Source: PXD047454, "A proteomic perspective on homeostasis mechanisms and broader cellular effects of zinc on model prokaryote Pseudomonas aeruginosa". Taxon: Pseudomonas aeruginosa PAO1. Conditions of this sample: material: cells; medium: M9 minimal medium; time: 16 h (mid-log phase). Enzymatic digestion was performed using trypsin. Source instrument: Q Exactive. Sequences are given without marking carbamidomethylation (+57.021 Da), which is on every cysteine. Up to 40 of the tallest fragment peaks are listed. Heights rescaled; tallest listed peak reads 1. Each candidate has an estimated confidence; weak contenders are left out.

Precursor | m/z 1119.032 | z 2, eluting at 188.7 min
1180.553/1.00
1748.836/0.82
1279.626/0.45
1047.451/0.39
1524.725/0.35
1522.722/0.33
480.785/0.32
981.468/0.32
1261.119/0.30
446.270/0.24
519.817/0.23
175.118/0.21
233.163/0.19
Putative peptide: LFNNPEGWVAQFTGDDIASR
Assignment confidence: 0.90
PTMs: none
Elemental formula: C100H145N27O32
Theoretical neutral mass: 2236.0549 Da
Cleavages seen: 7 of 19
Protein match: Acireductone dioxygenase (mtnD, Q9I341)
Residues: 156-175
Protein's organism: Pseudomonas aeruginosa
Peak identities:
- y1, 175.118
- a2, 233.163
- y4, 446.270
- y9, 981.468
- y11, 1180.553
- y12, 1279.626
- y14, 1522.722
- y16, 1748.836